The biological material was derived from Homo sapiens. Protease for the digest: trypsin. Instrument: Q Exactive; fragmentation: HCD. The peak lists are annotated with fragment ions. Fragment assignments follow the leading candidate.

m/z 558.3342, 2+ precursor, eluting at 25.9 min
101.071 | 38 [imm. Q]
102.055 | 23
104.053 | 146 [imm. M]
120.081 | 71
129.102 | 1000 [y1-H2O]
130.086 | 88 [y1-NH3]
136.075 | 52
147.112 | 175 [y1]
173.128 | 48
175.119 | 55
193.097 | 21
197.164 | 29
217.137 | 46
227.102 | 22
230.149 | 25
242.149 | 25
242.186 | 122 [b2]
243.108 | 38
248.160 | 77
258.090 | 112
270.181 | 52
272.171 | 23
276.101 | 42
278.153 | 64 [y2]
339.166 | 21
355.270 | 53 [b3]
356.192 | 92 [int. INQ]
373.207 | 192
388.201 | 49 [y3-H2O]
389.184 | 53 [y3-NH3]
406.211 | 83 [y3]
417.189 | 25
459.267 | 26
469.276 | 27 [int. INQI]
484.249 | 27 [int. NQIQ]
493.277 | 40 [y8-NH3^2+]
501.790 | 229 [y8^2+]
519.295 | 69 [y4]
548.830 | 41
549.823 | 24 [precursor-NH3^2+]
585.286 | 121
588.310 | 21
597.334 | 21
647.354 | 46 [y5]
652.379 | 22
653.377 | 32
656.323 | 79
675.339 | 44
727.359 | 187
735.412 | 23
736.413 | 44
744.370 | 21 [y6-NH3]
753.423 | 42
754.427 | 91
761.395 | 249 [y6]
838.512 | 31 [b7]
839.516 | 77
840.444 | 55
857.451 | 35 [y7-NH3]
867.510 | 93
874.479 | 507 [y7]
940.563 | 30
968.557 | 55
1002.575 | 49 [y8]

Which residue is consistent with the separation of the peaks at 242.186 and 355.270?
The spacing of 113.084 matches leucine or isoleucine (L/I), whose residue mass is 113.084.

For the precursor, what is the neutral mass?
The expression (m/z − 1.00728) × 2 evaluates to 1114.654 Da.

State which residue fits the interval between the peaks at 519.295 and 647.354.
Gap: 128.059 | Match: glutamine (Q) | Residue mass: 128.059

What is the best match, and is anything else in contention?
IKINQIQMK 99%

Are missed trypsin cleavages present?
1, located after K2.

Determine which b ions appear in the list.
b2, b3 and b7.